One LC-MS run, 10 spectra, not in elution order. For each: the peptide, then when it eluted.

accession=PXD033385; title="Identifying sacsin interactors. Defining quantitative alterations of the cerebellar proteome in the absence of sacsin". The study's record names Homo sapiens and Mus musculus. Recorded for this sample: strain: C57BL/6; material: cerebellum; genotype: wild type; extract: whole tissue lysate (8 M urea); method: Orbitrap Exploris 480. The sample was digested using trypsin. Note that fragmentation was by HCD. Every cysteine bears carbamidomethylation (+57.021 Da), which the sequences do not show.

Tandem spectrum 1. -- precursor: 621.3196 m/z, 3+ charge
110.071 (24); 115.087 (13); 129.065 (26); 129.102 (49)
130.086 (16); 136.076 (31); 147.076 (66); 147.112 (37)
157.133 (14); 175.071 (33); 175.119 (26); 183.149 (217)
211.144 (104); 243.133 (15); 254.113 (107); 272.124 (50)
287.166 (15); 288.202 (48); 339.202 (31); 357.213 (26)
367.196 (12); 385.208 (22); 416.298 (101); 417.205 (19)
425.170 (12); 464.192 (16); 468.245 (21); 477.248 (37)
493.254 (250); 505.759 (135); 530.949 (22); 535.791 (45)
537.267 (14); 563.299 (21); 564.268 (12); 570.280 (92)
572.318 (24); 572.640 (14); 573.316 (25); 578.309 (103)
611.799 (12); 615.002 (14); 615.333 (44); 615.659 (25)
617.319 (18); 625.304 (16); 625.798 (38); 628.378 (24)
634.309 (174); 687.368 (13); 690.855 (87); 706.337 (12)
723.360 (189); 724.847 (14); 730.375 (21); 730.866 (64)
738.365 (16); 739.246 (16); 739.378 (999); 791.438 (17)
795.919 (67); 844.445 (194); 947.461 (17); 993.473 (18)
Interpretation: SSPLPLQEGPGPEGGRGAR [0.99]
Assigned peaks:
175.119: y1
573.316: y6
287.166: y6²⁺
477.248: y10²⁺
505.759: y11²⁺
570.280: y12²⁺
634.309: y13²⁺
690.855: y14²⁺
739.378: y15²⁺
795.919: y16²⁺
530.949: y16³⁺
844.445: y17²⁺
563.299: y17³⁺
175.071: b2
272.124: b3
385.208: b4
468.245: y10-H2O²⁺
625.304: y13-H2O²⁺
625.798: y13-NH3²⁺
730.375: y15-H2O²⁺
730.866: y15-NH3²⁺
254.113: b3-H2O
367.196: b4-H2O
147.076: a2
357.213: a4
129.065: int(GA)
183.149: int(PL-CO)
211.144: int(PL)
339.202: int(PLQ)
tR = 29.4 min

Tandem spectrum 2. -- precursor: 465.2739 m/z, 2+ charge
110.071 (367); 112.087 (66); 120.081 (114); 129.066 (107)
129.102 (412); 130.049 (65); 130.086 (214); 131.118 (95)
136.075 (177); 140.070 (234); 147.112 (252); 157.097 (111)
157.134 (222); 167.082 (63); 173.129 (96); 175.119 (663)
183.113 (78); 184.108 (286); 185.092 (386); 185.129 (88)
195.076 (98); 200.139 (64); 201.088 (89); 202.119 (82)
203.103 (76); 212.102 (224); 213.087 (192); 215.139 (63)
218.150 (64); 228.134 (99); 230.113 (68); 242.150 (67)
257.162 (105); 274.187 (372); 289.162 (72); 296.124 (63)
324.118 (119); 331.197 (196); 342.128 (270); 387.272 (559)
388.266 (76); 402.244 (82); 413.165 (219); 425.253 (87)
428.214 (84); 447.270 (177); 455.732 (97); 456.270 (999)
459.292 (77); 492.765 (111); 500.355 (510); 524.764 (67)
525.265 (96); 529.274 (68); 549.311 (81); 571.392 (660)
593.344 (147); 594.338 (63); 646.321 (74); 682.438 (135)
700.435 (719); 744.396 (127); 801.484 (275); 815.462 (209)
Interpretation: QTEALIVR [0.99]
Assigned peaks:
175.119: y1
274.187: y2
387.272: y3
500.355: y4
571.392: y5
700.435: y6
801.484: y7
230.113: b2
257.162: y2-NH3
212.102: b2-H2O
213.087: b2-NH3
342.128: b3-NH3
413.165: b4-NH3
525.265: b5-H2O
202.119: a2
456.270: p-H2O²⁺
157.134: int(AL-CO)
185.129: int(AL)
201.088: int(EA)
112.087: imm. R-NH3
tR = 26.0 min

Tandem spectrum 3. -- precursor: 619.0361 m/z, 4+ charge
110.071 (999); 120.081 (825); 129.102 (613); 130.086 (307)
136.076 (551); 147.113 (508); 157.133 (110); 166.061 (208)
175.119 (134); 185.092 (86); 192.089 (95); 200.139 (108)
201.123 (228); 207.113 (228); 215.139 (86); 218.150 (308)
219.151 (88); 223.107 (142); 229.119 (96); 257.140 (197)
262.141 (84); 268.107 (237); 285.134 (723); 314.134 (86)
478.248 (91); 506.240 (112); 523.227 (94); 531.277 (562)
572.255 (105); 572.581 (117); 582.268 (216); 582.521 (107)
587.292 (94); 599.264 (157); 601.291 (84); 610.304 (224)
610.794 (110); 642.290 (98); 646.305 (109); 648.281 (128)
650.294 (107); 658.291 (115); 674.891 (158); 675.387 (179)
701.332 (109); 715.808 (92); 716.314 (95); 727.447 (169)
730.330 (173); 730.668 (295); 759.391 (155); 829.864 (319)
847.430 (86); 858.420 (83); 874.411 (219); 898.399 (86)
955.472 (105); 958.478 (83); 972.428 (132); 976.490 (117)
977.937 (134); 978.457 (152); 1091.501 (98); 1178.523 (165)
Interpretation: FHSFGYAARDFYHDLDPSEAK [0.99]
Assigned peaks:
147.113: y1
218.150: y2
531.277: y5
646.305: y6
759.391: y7
874.411: y8
506.240: y9²⁺
977.937: y17²⁺
701.332: y18³⁺
730.330: y19³⁺
582.268: y20⁴⁺
285.134: b2
650.294: b11²⁺
572.255: b14³⁺
648.281: b16³⁺
129.102: y1-H2O
130.086: y1-NH3
200.139: y2-H2O
201.123: y2-NH3
257.140: a2
185.092: int(PS)
229.119: int(DL)
314.134: int(PSE)
110.071: imm. H
120.081: imm. F
136.076: imm. Y
219.151: y2+i
582.521: y20⁴⁺+i
730.668: y19³⁺+i
tR = 51.5 min

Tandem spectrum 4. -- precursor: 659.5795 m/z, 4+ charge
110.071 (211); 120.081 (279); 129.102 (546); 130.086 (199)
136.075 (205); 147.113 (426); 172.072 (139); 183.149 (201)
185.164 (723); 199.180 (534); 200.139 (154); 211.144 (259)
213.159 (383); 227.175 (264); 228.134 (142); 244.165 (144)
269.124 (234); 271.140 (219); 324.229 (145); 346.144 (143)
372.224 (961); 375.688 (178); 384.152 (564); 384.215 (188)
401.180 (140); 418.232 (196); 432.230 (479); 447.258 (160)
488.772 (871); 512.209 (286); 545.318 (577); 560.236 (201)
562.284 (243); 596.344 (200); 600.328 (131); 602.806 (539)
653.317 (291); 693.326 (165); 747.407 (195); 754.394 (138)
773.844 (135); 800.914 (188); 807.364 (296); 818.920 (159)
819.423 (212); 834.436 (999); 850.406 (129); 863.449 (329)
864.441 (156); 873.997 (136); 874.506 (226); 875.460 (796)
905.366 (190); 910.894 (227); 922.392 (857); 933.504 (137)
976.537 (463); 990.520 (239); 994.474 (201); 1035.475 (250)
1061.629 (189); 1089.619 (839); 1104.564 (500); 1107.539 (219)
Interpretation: LMRHDPLLIPGNDQIDNMDSNVK [0.99]
Assigned peaks:
147.113: y1
447.258: y4
562.284: y5
693.326: y6
807.364: y7
922.392: y8
1035.475: y9
773.844: y14²⁺
653.317: b5
375.688: b6²⁺
863.449: b7
432.230: b7²⁺
976.537: b8
488.772: b8²⁺
1089.619: b9
545.318: b9²⁺
800.914: b14²⁺
129.102: y1-H2O
130.086: y1-NH3
905.366: y8-NH3
1061.629: a9
269.124: int(PGN)
324.229: int(PLL)
384.152: int(PGND)
512.209: int(PGNDQ)
110.071: imm. H
tR = 47.6 min

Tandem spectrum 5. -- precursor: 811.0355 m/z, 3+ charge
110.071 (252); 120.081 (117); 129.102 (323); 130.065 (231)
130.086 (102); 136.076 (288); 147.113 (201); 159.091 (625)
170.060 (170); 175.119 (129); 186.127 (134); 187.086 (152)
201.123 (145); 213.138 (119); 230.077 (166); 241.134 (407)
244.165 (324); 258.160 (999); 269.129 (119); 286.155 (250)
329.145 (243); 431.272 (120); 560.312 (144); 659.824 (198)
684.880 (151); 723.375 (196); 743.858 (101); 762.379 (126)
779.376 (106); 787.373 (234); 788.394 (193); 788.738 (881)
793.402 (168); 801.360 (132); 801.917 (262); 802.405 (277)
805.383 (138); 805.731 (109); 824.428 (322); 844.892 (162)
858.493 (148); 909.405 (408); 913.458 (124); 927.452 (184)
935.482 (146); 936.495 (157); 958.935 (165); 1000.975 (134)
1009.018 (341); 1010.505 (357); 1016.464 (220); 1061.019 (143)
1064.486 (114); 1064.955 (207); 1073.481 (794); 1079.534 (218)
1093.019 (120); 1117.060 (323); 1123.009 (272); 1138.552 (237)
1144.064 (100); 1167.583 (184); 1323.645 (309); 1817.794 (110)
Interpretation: WVNDVEDSYGQQWTYEQRK [0.99]
Assigned peaks:
147.113: y1
431.272: y3
560.312: y4
723.375: y5
824.428: y6
1010.505: y7
1138.552: y8
1323.645: y10
743.858: y11²⁺
787.373: y12²⁺
844.892: y13²⁺
1817.794: y14
909.405: y14²⁺
958.935: y15²⁺
1016.464: y16²⁺
1073.481: y17²⁺
1123.009: y18²⁺
286.155: b2
129.102: y1-H2O
130.086: y1-NH3
1064.486: y17-H2O²⁺
1064.955: y17-NH3²⁺
258.160: a2
230.077: int(ND)
329.145: int(VND)
136.076: imm. Y
159.091: imm. W
tR = 46.7 min

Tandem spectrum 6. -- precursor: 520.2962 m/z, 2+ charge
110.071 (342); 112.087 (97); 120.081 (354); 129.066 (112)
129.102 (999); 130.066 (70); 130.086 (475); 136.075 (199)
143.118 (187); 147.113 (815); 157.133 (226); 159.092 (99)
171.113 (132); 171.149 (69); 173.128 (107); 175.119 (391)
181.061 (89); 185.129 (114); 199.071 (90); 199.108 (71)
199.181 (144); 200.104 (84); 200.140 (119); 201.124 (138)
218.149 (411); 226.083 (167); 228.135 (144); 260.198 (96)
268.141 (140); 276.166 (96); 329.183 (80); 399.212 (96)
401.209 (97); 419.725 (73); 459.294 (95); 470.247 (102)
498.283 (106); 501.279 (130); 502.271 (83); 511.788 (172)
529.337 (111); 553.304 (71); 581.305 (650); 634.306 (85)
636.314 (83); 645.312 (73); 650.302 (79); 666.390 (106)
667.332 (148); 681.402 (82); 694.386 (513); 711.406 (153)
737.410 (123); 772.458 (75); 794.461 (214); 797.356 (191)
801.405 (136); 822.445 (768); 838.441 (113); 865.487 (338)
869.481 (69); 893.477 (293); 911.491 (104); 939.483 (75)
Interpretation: (-17.03)-QRLAELQAK [0.99]
Assigned peaks:
147.113: y1
218.149: y2
459.294: y4
772.458: y7
268.141: b2
581.305: b5
694.386: b6
822.445: b7
893.477: b8
129.102: y1-H2O
130.086: y1-NH3
200.140: y2-H2O
201.124: y2-NH3
329.183: y3-NH3
553.304: a5
666.390: a6
865.487: a8
511.788: p-NH3²⁺
112.087: imm. R-NH3
tR = 28.5 min

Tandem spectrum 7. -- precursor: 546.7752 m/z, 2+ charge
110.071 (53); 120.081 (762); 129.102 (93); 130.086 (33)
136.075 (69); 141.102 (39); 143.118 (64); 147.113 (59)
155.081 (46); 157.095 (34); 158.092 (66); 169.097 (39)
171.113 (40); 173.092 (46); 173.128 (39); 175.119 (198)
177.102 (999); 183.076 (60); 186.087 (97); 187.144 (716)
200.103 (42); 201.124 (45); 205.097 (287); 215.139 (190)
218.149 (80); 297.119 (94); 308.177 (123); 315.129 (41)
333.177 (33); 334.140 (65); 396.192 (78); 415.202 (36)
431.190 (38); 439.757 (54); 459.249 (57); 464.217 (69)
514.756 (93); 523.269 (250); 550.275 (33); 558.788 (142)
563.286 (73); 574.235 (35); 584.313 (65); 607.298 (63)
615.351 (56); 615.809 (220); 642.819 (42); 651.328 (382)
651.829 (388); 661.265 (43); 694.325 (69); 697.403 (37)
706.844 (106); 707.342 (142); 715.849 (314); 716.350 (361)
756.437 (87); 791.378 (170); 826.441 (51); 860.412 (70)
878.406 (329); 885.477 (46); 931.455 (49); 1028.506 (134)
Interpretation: TISPMVMDAK [0.99]
Assigned peaks:
147.113: y1
218.149: y2
333.177: y3
464.217: y4
563.286: y5
694.325: y6
791.378: y7
396.192: y7²⁺
878.406: y8
215.139: b2
129.102: y1-H2O
130.086: y1-NH3
201.124: y2-NH3
187.144: a2
415.202: int(SPMV)
574.235: int(PMVMD)
Further peaks fit a co-eluting peptide: QRVAELEAQVAVEPVRAGEK [z=4] - b5 584.313, b6 697.403, y7 756.437, b7 826.441, y8 885.477
tR = 35.0 min

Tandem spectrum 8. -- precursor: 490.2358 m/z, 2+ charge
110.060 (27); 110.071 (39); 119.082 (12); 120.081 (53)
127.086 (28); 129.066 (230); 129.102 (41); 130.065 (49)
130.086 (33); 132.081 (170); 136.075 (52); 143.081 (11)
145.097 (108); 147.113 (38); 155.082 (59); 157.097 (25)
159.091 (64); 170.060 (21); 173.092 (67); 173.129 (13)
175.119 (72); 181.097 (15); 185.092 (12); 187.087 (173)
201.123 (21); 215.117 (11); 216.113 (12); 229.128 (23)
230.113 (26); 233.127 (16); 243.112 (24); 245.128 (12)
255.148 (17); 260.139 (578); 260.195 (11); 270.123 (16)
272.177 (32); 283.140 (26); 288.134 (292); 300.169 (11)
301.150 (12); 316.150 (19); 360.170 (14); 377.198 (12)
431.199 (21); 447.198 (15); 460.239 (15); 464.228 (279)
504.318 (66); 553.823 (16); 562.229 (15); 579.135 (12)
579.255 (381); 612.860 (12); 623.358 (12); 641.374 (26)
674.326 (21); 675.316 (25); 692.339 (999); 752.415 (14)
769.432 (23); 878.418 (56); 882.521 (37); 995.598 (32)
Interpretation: TWLDSMAR [0.99]
Assigned peaks:
175.119: y1
377.198: y3
464.228: y4
579.255: y5
692.339: y6
878.418: y7
288.134: b2
229.128: y2-NH3
360.170: y3-NH3
447.198: y4-NH3
562.229: y5-NH3
674.326: y6-H2O
675.316: y6-NH3
431.199: y7-NH3²⁺
270.123: b2-H2O
260.139: a2
272.177: int(WL-CO)
300.169: int(WL)
316.150: int(LDS)
159.091: imm. W
tR = 46.0 min

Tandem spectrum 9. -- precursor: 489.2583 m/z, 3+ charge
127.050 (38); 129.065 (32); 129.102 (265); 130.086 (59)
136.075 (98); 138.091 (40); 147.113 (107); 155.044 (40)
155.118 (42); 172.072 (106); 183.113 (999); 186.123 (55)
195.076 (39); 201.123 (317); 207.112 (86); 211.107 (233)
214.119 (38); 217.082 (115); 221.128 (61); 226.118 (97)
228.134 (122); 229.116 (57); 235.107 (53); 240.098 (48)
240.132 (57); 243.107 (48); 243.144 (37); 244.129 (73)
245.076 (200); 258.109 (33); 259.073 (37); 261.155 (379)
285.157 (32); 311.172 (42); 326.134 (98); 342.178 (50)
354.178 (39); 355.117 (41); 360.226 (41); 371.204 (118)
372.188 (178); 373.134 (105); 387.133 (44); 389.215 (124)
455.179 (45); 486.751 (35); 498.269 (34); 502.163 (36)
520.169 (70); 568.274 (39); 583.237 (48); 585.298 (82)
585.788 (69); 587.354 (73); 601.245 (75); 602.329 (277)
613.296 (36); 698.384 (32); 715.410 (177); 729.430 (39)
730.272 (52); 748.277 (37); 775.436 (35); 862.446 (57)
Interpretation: GNLAYATSTGGIVNK [0.99]
Assigned peaks:
147.113: y1
261.155: y2
360.226: y3
587.354: y6
775.436: y8
172.072: b2
285.157: b3
129.102: y1-H2O
130.086: y1-NH3
243.144: y2-H2O
244.129: y2-NH3
155.044: b2-NH3
136.075: imm. Y
Further peaks fit a co-eluting peptide: EVDEQM(+15.99)LNVQNK [z=3] - y3 389.215, b5 601.245, y5 602.329, y6 715.410, y7 862.446
tR = 33.6 min

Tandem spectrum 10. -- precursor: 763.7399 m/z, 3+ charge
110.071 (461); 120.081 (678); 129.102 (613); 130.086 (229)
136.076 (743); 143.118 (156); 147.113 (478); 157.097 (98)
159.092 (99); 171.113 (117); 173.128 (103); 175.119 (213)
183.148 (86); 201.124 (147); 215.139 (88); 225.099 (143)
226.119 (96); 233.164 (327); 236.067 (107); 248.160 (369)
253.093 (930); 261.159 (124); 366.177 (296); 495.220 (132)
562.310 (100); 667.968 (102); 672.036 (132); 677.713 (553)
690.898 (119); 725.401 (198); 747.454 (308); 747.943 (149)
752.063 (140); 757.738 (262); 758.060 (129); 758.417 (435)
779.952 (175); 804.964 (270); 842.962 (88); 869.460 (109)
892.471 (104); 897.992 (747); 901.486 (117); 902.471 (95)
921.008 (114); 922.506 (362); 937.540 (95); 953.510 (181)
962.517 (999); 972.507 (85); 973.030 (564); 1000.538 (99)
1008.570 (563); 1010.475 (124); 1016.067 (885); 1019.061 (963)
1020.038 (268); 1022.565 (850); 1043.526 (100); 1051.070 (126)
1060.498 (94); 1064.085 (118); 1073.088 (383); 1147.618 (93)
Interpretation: DHLEWDLTVSRPLNVELPR [0.99]
Assigned peaks:
175.119: y1
937.540: y8
690.898: y12²⁺
747.454: y13²⁺
804.964: y14²⁺
897.992: y15²⁺
962.517: y16²⁺
1019.061: y17²⁺
253.093: b2
366.177: b3
495.220: b4
1010.475: b8
953.510: y16-H2O²⁺
225.099: a2
757.738: p-H2O³⁺
758.060: p-NH3³⁺
110.071: imm. H
159.092: imm. W
tR = 64.1 min